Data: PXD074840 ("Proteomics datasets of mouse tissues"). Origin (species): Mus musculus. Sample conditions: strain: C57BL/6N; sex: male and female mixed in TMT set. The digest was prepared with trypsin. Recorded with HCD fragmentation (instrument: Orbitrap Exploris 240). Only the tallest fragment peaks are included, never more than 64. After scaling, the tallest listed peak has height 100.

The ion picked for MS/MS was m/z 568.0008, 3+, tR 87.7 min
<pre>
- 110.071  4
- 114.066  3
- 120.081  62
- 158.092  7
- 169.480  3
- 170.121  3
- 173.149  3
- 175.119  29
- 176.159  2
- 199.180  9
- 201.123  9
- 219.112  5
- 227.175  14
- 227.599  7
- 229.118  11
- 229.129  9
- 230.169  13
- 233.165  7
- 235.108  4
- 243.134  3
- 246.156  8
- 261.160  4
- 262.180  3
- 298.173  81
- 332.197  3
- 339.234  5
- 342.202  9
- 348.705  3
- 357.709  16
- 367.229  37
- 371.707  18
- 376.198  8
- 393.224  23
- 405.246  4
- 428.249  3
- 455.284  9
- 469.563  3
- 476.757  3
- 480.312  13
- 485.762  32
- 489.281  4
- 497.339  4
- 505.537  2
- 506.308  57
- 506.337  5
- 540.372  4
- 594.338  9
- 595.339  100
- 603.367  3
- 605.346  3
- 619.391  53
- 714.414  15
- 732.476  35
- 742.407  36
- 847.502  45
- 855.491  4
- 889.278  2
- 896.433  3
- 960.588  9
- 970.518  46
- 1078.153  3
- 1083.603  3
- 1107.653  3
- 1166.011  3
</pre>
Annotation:
175.119 → y1 +R
246.156 → y2 +A
393.224 → y3 +F
506.308 → y4 +L
619.391 → y5 +L
732.476 → y6 +I
847.502 → y7 +D
960.588 → y8 +L
1107.653 → y9 +F
367.229 → b1 +[TMT6plex]-H
480.312 → b2 +L
595.339 → b3 +D
298.173 → b3²⁺
742.407 → b4 +F
371.707 → b4²⁺
855.491 → b5 +L
428.249 → b5²⁺
970.518 → b6 +D
485.762 → b6²⁺
1083.603 → b7 +I
158.092 → y1-NH3
229.129 → y2-NH3
376.198 → y3-NH3
489.281 → y4-NH3
476.757 → b6-H2O²⁺
339.234 → a1
714.414 → a4
199.180 → IL-CO internal
201.123 → LD-CO internal
219.112 → FA internal
227.175 → IL internal
229.118 → LD internal
233.165 → FL-CO internal
261.160 → FL internal
332.197 → LFA internal
342.202 → LDI internal
455.284 → LDIL internal
110.071 → H immonium
120.081 → F immonium
230.169 → whole tag
Possible identities: {"[TMT6plex]-HLDFLDILLFAR": "firm, 99%"}
Modified residues: a TMT 6/10/11-plex tag on the N-terminus
Calculated monoisotopic mass: 1700.9817 Da
Explained intensity: 90%
Bond coverage: 11 of 11
Protein: Cytochrome P450 4A14 (Cyp4a14, O35728)
Residues: 285-296
Organism: Mus musculus